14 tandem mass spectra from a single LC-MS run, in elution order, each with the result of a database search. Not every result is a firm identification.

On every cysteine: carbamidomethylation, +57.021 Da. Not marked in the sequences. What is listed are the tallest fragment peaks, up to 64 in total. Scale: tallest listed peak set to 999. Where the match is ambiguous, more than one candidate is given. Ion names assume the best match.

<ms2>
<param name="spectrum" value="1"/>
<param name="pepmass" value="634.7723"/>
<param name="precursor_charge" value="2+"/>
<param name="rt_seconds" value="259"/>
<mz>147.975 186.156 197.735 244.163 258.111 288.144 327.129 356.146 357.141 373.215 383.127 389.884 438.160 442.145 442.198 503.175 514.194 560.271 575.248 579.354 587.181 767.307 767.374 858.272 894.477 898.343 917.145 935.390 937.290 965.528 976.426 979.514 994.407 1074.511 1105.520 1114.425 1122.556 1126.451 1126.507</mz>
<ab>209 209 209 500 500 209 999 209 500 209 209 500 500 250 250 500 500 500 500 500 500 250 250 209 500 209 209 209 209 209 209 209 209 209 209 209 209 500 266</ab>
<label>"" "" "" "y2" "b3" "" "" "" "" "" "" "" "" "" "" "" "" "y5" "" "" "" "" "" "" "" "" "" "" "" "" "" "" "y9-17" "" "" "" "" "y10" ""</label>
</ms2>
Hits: {"AADYNSSNSDPK": "60%"}

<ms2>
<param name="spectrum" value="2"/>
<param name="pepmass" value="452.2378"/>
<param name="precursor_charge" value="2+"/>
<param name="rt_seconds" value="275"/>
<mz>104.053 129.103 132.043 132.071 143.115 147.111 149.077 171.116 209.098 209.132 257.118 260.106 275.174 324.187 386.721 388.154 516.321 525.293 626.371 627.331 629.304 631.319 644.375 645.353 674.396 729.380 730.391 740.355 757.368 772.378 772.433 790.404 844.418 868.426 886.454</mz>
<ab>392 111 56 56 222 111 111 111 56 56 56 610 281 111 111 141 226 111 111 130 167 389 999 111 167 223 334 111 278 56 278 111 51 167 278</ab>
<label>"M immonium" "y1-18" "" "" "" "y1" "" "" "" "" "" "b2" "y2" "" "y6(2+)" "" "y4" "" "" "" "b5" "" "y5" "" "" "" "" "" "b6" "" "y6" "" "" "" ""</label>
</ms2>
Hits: {"MQQQIQK": "65%"}

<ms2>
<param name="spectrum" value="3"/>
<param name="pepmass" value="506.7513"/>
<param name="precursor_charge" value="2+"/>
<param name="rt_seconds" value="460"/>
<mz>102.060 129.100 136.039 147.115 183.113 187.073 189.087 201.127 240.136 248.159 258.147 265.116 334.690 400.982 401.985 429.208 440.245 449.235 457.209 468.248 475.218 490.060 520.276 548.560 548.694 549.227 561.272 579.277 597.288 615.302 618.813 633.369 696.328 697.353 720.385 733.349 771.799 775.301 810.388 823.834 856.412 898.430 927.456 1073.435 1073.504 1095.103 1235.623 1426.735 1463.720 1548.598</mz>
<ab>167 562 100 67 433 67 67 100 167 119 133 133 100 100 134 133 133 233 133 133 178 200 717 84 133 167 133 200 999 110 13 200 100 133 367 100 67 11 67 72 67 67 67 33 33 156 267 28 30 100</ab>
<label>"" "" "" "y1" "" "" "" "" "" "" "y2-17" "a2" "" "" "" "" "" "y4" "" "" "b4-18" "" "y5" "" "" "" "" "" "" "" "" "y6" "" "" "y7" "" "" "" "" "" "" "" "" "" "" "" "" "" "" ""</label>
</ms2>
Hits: {"EYSIASSQK": "95%"}
Elemental formula: C43H69N11O17
Matched intensity: 25%
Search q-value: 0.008

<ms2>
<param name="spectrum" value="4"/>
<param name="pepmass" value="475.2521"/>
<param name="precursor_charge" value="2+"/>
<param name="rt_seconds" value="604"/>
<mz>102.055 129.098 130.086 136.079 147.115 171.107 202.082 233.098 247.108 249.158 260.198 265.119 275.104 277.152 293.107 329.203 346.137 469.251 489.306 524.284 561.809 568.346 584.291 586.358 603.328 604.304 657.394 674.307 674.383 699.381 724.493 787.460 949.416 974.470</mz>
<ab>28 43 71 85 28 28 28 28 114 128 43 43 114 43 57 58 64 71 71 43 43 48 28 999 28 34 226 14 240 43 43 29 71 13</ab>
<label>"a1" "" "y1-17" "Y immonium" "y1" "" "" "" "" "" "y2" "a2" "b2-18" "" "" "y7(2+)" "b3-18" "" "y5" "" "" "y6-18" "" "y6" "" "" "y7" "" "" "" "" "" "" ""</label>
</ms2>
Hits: {"EYAPTAGIK": "90%"}
Elemental formula: C43H68N10O14
Matched intensity: 62%
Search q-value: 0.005

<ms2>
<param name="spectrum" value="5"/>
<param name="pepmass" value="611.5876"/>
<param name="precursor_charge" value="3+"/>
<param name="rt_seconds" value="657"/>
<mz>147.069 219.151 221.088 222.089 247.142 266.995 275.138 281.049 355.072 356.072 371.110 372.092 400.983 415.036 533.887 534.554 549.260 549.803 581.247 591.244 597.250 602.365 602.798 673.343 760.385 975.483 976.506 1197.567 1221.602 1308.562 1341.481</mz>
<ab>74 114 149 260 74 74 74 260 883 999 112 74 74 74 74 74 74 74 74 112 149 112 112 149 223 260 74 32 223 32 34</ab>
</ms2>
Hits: none found

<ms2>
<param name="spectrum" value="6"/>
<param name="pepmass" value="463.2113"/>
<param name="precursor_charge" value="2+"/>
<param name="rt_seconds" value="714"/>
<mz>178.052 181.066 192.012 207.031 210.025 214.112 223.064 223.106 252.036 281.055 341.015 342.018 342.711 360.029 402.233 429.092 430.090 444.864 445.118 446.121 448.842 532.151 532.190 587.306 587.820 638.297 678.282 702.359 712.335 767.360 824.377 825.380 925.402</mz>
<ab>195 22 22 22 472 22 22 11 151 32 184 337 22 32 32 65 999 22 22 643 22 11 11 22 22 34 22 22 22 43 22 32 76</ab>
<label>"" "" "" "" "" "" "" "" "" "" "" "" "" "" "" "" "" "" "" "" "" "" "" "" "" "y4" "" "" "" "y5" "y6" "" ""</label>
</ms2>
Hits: {"TGENYWR": "75%"}

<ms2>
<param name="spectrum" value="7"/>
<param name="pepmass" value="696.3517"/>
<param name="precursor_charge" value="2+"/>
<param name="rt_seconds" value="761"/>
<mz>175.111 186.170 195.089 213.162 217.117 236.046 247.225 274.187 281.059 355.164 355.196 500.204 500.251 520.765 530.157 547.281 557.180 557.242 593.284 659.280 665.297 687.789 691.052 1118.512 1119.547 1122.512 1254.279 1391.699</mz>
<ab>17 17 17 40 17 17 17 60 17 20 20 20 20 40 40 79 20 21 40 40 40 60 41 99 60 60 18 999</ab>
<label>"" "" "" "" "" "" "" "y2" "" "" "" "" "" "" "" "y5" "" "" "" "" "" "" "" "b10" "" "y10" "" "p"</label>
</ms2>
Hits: {"LRTDVMESADVR": "75%"}

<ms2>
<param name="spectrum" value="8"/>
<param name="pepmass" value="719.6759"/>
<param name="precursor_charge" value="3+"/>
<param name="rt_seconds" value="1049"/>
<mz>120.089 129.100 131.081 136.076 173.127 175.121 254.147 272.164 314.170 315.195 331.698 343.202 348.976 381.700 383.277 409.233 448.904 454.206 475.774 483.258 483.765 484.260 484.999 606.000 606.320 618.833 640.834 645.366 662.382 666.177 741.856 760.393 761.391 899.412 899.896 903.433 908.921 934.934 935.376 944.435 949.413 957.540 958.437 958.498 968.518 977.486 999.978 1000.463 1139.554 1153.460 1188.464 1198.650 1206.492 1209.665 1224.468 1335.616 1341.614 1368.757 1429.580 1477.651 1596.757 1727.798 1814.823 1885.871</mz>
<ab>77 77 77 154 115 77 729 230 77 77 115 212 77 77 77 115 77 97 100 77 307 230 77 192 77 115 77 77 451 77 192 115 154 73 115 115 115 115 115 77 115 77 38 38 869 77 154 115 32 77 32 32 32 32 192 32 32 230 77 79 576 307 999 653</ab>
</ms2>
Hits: no confident match

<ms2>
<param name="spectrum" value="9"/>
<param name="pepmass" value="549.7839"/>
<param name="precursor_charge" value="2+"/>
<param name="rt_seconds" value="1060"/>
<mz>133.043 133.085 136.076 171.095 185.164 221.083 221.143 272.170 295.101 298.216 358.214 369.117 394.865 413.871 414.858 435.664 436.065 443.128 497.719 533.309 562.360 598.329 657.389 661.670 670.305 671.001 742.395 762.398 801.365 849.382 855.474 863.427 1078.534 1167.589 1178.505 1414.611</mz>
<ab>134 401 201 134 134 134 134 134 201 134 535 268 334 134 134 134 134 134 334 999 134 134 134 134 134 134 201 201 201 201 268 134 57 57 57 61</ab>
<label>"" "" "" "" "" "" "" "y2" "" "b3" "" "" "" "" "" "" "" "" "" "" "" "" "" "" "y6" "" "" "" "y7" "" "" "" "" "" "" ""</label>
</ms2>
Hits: {"LALMGPEDPR": "50%"}

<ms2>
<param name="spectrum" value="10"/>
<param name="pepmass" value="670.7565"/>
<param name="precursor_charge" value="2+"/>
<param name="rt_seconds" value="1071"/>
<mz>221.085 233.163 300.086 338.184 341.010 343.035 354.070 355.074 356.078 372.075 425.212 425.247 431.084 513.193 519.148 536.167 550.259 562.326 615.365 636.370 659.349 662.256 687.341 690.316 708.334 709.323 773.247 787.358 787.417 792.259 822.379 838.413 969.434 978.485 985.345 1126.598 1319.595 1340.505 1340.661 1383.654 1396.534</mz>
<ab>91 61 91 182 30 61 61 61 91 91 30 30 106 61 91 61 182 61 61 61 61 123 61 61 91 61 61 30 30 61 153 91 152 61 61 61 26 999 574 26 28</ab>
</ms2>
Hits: no peptide assigned

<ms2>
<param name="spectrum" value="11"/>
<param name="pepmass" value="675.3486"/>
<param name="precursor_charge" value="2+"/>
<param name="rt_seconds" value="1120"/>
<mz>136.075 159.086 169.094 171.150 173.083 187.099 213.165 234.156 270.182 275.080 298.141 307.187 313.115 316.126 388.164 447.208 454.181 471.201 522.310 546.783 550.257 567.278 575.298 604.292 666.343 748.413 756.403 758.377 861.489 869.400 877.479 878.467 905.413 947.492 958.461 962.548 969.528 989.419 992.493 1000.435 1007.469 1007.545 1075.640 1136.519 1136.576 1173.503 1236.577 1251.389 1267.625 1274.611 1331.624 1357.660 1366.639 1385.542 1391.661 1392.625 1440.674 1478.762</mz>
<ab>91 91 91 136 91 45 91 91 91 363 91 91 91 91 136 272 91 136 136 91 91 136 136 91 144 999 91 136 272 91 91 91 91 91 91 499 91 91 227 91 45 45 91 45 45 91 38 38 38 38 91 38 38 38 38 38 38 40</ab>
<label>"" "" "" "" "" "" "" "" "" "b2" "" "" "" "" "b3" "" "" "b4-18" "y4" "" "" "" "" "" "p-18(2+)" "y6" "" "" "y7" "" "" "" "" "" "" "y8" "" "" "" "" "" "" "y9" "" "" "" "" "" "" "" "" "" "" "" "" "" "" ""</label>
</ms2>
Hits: {"CNITLPEPLHR": "70%"}

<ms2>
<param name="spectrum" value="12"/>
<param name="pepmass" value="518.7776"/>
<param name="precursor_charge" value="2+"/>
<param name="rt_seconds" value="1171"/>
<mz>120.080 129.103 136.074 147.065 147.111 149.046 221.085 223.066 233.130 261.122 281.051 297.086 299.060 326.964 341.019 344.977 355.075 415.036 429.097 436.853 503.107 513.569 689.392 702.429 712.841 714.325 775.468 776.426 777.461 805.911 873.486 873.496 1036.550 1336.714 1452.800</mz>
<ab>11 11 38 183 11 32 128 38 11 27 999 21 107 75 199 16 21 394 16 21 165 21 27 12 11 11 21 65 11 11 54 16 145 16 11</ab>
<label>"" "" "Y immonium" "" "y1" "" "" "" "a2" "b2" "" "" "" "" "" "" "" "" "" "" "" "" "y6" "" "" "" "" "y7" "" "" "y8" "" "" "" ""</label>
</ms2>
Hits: {"YPSAMLNIK": "80%"}

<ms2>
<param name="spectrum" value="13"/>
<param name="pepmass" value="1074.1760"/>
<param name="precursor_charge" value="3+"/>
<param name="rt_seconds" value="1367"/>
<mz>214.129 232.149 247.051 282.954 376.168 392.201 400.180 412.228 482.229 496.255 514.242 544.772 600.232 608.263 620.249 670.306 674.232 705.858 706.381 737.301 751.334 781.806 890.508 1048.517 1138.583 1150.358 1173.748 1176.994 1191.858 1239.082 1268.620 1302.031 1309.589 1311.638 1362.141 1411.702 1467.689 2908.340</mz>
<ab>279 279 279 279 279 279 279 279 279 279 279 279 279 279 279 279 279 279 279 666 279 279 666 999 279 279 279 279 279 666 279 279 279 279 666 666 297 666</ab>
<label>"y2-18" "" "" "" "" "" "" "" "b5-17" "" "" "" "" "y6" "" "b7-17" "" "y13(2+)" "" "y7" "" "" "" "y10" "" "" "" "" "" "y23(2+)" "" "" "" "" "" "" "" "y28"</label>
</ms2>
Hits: {"NVVGETSGGYFGGEQSLQPHQVVLESSSDGR": "60%"}

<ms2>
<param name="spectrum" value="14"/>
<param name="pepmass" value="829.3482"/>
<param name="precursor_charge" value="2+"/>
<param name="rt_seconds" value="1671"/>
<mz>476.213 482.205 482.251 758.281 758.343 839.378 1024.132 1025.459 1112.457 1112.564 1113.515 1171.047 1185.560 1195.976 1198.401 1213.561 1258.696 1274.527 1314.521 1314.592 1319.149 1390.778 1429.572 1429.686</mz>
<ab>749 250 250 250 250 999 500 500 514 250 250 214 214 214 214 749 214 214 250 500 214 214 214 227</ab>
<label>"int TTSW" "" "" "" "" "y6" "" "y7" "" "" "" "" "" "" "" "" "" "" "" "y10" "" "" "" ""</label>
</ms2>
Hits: {"NNDTTSWSFEDWR": "70%"}

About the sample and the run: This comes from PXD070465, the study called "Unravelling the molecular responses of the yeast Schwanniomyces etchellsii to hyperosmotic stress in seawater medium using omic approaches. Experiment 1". Conditions of this sample: organism: Schwanniomyces etchellsii; strain: CECT 11406; material: yeast cells. Enzyme used for proteolysis: trypsin. Acquisition was done on TripleTOF 6600+.